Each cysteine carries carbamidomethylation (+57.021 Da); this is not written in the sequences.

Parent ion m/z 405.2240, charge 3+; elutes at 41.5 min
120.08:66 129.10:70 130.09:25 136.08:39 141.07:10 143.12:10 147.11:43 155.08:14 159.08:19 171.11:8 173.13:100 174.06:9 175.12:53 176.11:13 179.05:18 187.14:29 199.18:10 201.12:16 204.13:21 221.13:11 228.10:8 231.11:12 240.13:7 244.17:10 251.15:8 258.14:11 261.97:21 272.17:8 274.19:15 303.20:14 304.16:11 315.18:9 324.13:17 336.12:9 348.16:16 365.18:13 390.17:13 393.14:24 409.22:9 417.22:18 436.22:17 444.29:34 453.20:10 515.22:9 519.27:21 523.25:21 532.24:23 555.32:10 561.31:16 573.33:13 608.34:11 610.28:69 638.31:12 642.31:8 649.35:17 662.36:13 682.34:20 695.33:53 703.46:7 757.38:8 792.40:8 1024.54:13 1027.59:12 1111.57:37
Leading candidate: GEHLKPEYLK (confidence 90%)
Modified residues: none
Chemical formula: C56H88N14O16
Calculated monoisotopic mass: 1212.6503 Da
Precursor mass error: -0.1 ppm
Share of listed intensity explained: 20%
Protein: Uncharacterized protein (g.5341, A0A1B6EXA4)
Order taken from the database: G1-E2, L4-K5, E7-L9
Marked peaks: y1-H2O = 129.10; y1 = 147.11; immonium Y = 136.08; y1-NH3 = 130.09; a2 = 159.08; b3 = 324.13; y5 = 649.35; b6 = 662.36; y8 = 1027.59

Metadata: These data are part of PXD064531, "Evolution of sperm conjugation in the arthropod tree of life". Experimental condition: organism: Cuerna striata; material: spermatostyles (pooled from several males); extract: SDS-PAGE gel slice, in-gel tryptic digest; fraction: gel slice 4. The proteins had been digested by trypsin. Note that the instrument was Orbitrap Fusion Lumos.